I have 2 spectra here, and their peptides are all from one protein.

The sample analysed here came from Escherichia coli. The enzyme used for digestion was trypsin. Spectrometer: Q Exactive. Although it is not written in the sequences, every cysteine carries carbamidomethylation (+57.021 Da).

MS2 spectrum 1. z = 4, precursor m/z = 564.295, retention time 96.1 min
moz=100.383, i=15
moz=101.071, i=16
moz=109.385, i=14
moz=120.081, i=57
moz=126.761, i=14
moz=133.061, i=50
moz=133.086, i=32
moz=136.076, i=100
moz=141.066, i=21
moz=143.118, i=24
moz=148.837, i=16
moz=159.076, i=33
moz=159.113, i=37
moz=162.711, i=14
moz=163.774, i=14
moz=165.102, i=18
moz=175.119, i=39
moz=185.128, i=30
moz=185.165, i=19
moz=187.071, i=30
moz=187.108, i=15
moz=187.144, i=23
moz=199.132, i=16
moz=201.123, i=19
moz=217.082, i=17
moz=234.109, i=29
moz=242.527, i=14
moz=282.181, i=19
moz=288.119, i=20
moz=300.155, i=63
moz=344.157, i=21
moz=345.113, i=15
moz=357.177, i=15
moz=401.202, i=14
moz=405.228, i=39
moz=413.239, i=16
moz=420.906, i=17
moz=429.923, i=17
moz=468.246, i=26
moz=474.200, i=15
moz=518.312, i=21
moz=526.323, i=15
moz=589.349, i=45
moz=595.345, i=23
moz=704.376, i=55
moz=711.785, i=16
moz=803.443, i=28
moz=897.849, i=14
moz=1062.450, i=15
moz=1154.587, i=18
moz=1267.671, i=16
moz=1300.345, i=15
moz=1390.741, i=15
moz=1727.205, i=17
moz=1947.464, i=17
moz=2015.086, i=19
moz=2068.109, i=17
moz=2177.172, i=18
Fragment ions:
- immonium Y, 136.076
- a2, 159.076
- y1, 175.119
- b2, 187.071
- b3, 288.119
- internal-LAD, 300.155
- b4, 401.202
- y3, 405.228
- y4, 518.312
- y5, 589.349
- y6, 704.376
- y7, 803.443
- y10, 1154.587
- y11, 1267.671
- y19, 2068.109
First choice: GETLADTISVISTYVDAIVMR (prob. 99%)

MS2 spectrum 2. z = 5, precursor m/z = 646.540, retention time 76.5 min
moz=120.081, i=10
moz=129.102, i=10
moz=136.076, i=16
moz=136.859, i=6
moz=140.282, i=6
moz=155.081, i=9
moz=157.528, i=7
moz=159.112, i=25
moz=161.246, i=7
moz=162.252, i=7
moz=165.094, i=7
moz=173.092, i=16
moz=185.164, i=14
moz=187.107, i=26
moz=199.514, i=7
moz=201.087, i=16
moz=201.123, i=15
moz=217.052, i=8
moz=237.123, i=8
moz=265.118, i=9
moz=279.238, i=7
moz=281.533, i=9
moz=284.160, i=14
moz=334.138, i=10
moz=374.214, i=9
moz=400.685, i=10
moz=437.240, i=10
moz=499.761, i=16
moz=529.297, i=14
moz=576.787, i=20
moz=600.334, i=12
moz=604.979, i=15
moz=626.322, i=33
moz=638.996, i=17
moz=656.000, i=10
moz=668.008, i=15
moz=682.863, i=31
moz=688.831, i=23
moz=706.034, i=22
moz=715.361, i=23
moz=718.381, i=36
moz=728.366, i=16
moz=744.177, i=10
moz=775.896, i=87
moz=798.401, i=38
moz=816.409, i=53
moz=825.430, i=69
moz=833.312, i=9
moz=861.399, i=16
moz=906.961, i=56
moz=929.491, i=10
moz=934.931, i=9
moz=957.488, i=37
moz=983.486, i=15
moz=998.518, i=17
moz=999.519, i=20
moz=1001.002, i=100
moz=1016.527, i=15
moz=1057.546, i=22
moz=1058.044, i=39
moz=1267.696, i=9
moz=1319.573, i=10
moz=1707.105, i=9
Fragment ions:
- immonium Y, 136.076
- internal-SV-CO, 159.112
- internal-SV, 187.107
- internal-IS, 201.123
- internal-TY-CO, 237.123
- internal-TY, 265.118
- y4, 374.214
- b10-H2O 2+, 499.761
- b5, 529.297
- y10 2+, 576.787
- b6, 600.334
- y16 3+, 604.979
- y11 2+, 626.322
- y12 2+, 682.863
- b7, 715.361
- y13 2+, 718.381
- y7, 728.366
- y14 2+, 775.896
- b8-H2O, 798.401
- b8, 816.409
- y15 2+, 825.430
- y16 2+, 906.961
- b9, 929.491
- y17 2+, 957.488
- b10-H2O, 998.518
- b10-H2O 13C, 999.519
- y18 2+, 1001.002
- b10, 1016.527
- y19 2+, 1057.546
- y19 2+ 13C, 1058.044
First choice: KGETLADTISVISTYVDAIVMRHPQEGAAR (prob. 99%)

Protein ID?
Aspartate carbamoyltransferase catalytic subunit (pyrB, P0A788).

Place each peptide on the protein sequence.
KGETLADTISVISTYVDAIVMRHPQEGAAR (85-114), GETLADTISVISTYVDAIVMR (86-106).

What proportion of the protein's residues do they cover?
10% (30 of 311 residues).